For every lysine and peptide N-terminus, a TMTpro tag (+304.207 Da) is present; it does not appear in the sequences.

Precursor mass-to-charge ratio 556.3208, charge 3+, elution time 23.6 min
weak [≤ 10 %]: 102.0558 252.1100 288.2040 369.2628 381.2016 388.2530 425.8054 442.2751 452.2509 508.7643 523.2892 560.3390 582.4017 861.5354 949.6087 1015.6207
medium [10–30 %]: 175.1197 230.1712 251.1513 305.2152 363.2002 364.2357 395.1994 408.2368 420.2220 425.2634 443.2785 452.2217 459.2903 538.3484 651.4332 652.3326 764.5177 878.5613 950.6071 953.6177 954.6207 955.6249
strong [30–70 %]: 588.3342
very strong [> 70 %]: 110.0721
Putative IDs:
* M(+15.99)AEHNLLLHLR, 0.99
Molecular formula: C67[13C]7H124N20[15N]2O19S
Calculated monoisotopic mass: 1665.9309 Da
Bonds covered: 10 of 10
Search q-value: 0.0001
Protein: Endoribonuclease LACTB2 (Lactb2, Q99KR3)
Protein's organism: Mus musculus
Observed mass: 1665.941 Da
Assignments:
102.06,immonium E
110.07,immonium H
175.12,y1+
251.15,int. LH
252.11,int. HN
288.20,y2+
305.22,intact tag
364.24,int. LLH
395.20,b4++
408.24,y3-NH3+
425.26,y3+
452.22,b5++
452.25,b1+
459.29,b2-CH4SO+
508.76,b6++
523.29,b2+
538.35,y4+
588.33,b3-CH4SO+
651.43,y5+
652.33,b3+
764.52,y6+
861.54,y7-NH3+
878.56,y7+
1015.62,y8+

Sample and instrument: The sample comes from Mus musculus. The sample: run type: fraction series; material: liver; fraction: 48. Enzymatic digestion was performed using trypsin. The spectra come from Orbitrap Exploris 480, and fragmentation was by HCD.